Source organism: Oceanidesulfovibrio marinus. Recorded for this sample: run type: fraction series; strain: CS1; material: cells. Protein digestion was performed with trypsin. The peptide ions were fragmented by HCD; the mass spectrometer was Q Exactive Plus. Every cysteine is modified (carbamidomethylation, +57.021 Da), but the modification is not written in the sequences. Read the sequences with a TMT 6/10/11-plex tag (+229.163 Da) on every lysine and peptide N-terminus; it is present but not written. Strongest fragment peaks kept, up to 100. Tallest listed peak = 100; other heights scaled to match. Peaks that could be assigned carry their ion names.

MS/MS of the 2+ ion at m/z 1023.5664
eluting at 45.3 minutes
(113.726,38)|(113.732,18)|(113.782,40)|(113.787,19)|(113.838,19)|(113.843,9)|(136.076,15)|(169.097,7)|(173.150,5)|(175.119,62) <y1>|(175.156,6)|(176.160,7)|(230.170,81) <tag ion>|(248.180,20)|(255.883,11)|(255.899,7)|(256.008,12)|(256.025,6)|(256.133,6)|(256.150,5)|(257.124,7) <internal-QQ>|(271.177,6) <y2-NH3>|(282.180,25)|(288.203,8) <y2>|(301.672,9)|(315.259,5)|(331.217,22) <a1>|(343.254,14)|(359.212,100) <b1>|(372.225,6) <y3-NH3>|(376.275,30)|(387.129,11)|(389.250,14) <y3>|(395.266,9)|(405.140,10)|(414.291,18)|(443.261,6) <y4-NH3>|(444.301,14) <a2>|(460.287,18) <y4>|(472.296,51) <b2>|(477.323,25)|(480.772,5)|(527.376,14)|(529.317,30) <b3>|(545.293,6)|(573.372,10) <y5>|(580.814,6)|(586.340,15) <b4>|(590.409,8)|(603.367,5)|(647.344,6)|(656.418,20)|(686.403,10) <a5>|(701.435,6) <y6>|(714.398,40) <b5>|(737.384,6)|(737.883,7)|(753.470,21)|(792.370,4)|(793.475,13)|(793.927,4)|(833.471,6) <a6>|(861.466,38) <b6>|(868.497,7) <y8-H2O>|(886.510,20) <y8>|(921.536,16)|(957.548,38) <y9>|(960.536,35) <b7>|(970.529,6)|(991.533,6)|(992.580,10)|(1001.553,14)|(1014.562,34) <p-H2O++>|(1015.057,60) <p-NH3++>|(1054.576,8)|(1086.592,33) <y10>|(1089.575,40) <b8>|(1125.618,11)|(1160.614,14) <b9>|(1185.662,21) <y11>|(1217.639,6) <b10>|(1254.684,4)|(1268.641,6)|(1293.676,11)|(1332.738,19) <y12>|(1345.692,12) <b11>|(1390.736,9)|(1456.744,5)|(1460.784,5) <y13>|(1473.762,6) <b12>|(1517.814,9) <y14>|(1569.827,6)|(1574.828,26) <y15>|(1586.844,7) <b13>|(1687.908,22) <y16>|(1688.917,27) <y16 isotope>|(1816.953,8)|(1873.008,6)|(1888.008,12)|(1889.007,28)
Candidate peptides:
* ELGGQFVEAGQQIATLR (0.99)
Modified residues: only the fixed ones; Formula: C87[13C]4H149N24[15N]O28; Explained intensity: 59%; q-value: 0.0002; Source protein: Biotin attachment protein (E8L03_05445, A0ABX6NCS3); Species: Oceanidesulfovibrio marinus; Order not fixed by the main ion series: none